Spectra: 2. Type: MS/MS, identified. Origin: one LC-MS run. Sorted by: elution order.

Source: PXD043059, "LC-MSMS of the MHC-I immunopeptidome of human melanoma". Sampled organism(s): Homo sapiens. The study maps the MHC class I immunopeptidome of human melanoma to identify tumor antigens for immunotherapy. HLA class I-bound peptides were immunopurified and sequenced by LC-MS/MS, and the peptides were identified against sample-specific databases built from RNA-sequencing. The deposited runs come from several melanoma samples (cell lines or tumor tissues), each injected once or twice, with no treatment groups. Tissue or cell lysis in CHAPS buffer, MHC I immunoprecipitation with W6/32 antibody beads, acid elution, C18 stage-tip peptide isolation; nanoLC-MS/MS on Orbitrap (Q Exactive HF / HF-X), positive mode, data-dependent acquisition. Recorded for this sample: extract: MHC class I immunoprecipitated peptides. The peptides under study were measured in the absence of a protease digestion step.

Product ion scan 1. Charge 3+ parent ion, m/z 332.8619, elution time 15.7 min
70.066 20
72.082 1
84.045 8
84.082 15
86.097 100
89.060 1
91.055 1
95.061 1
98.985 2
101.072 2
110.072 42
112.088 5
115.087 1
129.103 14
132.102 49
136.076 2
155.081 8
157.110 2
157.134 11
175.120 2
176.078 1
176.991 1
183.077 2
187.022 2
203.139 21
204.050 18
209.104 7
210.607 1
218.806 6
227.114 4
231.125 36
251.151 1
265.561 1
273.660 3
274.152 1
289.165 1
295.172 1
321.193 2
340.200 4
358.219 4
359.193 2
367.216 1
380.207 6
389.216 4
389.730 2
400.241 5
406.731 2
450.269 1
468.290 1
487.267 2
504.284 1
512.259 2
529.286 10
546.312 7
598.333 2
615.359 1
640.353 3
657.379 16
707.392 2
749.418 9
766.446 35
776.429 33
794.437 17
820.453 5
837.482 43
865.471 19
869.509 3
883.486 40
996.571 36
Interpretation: RSREKHAL (prob. 90%)
Explained intensity: 67%
Protein's organism: Homo sapiens
Stretches of unproven order: R1-R3
Assigned peaks: [(86.097, "immonium L/I"), (132.102, "y1"), (837.482, "a7"), (110.072, "immonium H"), (996.571, "precursor"), (766.446, "a6"), (776.429, "b6-18"), (203.139, "y2"), (865.471, "b7"), (794.437, "b6"), (657.379, "b5"), (84.082, "immonium K-17"), (529.286, "b4"), (84.045, "immonium E-18"), (209.104, "int HA"), (112.088, "immonium R-17"), (400.241, "b3"), (340.200, "y3"), (389.216, "b6-17^2"), (227.114, "b2-17"), (640.353, "b5-17"), (512.259, "b4-17"), (468.290, "y4")]

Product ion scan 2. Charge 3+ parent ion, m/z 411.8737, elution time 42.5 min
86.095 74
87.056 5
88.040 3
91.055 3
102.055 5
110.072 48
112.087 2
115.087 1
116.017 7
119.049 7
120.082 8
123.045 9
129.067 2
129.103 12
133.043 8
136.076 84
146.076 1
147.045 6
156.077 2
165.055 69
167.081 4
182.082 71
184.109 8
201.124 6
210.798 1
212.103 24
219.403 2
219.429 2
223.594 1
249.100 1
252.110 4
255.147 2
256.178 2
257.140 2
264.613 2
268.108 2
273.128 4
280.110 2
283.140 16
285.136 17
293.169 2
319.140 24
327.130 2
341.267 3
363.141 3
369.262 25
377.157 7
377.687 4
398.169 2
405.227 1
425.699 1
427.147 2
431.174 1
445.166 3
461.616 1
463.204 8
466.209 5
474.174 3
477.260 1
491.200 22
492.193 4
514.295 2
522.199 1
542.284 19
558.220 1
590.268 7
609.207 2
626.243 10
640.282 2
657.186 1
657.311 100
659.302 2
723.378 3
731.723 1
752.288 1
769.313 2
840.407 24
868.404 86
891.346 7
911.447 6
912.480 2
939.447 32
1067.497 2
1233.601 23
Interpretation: RTFHDPNAIY (prob. 98%)
Explained intensity: 65%
Protein's organism: Homo sapiens
Stretches of unproven order: R1-F3
Assigned peaks: [(657.311, "b5"), (868.404, "b7"), (136.076, "immonium Y"), (86.095, "immonium L/I"), (182.082, "y1"), (110.072, "immonium H"), (939.447, "b8"), (212.103, "int PN"), (1233.601, "precursor"), (542.284, "b4"), (285.136, "int FH"), (283.140, "int PNA"), (184.109, "int PN-28"), (120.082, "immonium F"), (911.447, "a8"), (87.056, "immonium N"), (377.687, "b6^2"), (88.040, "immonium D"), (327.130, "int DPN"), (112.087, "immonium R-17"), (398.169, "int DPNA"), (257.140, "int FH-28"), (640.282, "b5-17"), (405.227, "b3"), (425.699, "b7-18^2")]